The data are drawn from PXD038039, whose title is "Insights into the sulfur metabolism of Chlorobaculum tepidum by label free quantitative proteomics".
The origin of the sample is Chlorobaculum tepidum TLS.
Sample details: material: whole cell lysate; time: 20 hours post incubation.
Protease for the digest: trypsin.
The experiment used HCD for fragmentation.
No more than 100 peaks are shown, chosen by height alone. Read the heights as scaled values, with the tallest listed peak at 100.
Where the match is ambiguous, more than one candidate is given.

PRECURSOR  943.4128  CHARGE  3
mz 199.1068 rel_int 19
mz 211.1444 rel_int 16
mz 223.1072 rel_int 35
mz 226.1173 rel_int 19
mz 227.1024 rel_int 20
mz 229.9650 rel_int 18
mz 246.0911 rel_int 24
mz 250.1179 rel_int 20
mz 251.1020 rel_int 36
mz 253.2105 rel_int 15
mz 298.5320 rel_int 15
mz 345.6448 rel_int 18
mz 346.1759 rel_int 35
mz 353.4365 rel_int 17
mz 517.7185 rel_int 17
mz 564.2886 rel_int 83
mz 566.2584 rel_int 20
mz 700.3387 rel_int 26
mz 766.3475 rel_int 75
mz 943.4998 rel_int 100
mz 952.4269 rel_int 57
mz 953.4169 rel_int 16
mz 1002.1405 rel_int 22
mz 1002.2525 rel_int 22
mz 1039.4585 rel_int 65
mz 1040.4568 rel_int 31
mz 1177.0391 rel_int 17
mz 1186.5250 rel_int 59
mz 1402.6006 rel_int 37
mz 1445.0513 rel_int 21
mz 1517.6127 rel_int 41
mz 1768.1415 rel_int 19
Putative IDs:
  YSIAMNYPENKDTDFSWSDFQNR (90%)
Monoisotopic mass: 2827.2184 Da; Matched intensity: 58%; Backbone bonds with an ion: 8 of 22; Precursor neutral mass: 2827.217 Da
Peak labels: 199.11 int. PE-28, 223.11 a_2, 227.10 int. PE, 246.09 int. MN, 251.10 b_2, 346.18 b_3-18, 564.29 y_4, 566.26 b_5, 766.35 y_6, 952.43 y_7, 1039.46 y_8, 1040.46 y_8+i, 1186.53 y_9, 1402.60 y_11